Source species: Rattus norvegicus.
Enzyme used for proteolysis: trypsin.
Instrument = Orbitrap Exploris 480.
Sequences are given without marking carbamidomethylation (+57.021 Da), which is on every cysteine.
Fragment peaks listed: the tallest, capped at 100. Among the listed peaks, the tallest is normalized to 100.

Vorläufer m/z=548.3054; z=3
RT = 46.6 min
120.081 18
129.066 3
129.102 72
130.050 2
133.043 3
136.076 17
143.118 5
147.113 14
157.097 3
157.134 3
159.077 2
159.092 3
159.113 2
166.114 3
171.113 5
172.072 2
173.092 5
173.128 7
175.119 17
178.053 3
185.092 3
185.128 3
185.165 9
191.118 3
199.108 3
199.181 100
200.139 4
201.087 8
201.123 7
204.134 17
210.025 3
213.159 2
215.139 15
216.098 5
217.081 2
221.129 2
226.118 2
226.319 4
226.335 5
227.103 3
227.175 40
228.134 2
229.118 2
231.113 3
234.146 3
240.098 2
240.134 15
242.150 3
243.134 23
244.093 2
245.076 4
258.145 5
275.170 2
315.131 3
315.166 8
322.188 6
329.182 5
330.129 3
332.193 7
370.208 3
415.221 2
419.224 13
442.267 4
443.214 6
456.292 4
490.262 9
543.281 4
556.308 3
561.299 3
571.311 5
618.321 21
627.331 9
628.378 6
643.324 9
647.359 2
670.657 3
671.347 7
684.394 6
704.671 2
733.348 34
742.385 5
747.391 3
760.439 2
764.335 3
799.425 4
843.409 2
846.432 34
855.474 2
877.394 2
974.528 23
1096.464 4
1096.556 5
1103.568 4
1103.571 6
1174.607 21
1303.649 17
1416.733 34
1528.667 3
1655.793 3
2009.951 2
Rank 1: IILEAEKIDGAASQGK
Confidence in the match: 99%
Mods: none; Molecular formula: C71H123N19O25; Mass error: +0.4 ppm; Intensity explained: 69%; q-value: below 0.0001; Taxon: Rattus norvegicus; Observed mass: 1641.894 Da
Identified fragments:
a(2) 199.18
y(1)-18 129.10
b(2) 227.18
y(8) 733.35
y(9) 846.43
y(14) 1416.73
internal-LE 243.13
y(10) 974.53
y(7) 618.32
y(12) 1174.61
y(2) 204.13
y(13) 1303.65
internal-LE-28 215.14
internal-EK-18 240.13
y(1) 147.11
y(4) 419.22
y(13)-18^2 643.32
y(5) 490.26
y(3)-17 315.17
internal-EA 201.09
internal-ID-28 201.12
y(3) 332.19
internal-LEAE 443.21
internal-EK 258.15
internal-EA-28 173.09
internal-SQ 216.10
internal-AEK 329.18
y(11) 1103.57
internal-AEKI 442.27
internal-GA 129.07
internal-EAE 330.13
y(6) 561.30
internal-DGAA 315.13
b(13)-18^2 647.36
internal-AS 159.08
internal-DGA 244.09
internal-ID 229.12